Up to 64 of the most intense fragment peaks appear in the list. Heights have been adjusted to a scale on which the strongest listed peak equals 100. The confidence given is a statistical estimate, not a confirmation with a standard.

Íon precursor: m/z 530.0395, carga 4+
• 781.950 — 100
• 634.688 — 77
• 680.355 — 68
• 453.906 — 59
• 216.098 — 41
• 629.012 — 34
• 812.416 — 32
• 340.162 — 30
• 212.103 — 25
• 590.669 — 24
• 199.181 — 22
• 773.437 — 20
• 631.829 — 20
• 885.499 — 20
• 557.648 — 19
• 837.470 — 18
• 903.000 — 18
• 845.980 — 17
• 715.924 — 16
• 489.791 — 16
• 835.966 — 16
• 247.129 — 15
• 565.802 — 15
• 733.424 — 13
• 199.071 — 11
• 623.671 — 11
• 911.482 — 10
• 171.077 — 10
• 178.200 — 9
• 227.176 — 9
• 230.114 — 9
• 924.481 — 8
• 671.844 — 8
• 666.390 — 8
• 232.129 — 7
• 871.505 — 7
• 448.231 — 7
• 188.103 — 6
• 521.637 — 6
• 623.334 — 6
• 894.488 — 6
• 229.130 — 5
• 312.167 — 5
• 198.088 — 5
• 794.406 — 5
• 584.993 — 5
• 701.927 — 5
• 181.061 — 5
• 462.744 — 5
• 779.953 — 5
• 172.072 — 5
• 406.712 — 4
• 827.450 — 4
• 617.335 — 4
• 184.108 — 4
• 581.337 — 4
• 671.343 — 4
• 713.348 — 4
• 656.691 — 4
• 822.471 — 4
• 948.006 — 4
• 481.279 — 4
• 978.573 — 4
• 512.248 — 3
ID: TNPNQPPPRHPPTRPVVVN
Confidence: strong
Formula: C93H149N31O26
Monoisotopic mass: 2116.1290 Da
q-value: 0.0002
Protein's organism: Physcomitrium patens
Neutral mass: 2116.129 Da
Order not shown by the fragments: T1-N2, P7-H10, P11-V17, V18-N19
Peak identities:
232.129	y_2
978.573	y_9
489.791	y_9^2+
733.424	y_13^2+
781.950	y_14^2+
521.637	y_14^3+
845.980	y_15^2+
903.000	y_16^2+
634.688	y_17^3+
216.098	b_2
666.390	y_6-NH3
481.279	y_9-NH3^2+
773.437	y_14-NH3^2+
837.470	y_15-NH3^2+
894.488	y_16-NH3^2+
198.088	b_2-H2O
199.071	b_2-NH3
188.103	a_2
340.162	int(PNQ)

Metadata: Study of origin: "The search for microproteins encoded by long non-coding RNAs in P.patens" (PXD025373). Taxonomy: Physcomitrium patens. Sample preparation did not include digestion with a protease. Fragment spectra were generated by HCD and measured on Q Exactive HF.